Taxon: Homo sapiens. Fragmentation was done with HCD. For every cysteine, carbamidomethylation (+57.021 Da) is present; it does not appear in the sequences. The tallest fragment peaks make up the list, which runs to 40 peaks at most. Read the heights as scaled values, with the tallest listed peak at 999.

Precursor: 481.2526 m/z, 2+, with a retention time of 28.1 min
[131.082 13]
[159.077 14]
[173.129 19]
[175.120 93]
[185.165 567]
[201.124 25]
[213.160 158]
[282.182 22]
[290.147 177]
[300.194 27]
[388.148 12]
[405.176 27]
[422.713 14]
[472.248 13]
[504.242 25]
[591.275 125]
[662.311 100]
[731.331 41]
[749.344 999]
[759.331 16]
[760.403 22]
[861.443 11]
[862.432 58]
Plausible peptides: {"VISASVDDR": 0.99}
Modified residues: none
Formula: C39H68N12O16
Calculated mass: 960.4876 Da
Source protein: Glutamate--cysteine ligase catalytic subunit (GCLC, P48506)
Protein positions: 299-307
Measured neutral mass: 960.491 Da
Annotation:
749.344 → y(7)
185.165 → a(2)
290.147 → y(2)
213.160 → b(2)
591.275 → y(5)
662.311 → y(6)
175.120 → y(1)
862.432 → y(8)
731.331 → y(7)-H2O
300.194 → b(3)
405.176 → y(3)
504.242 → y(4)
201.124 → int IS
282.182 → b(3)-H2O
173.129 → int IS-CO
159.077 → int SA
422.713 → y(8)-H2O 2+
131.082 → int SA-CO
472.248 → prec-H2O 2+
388.148 → y(3)-NH3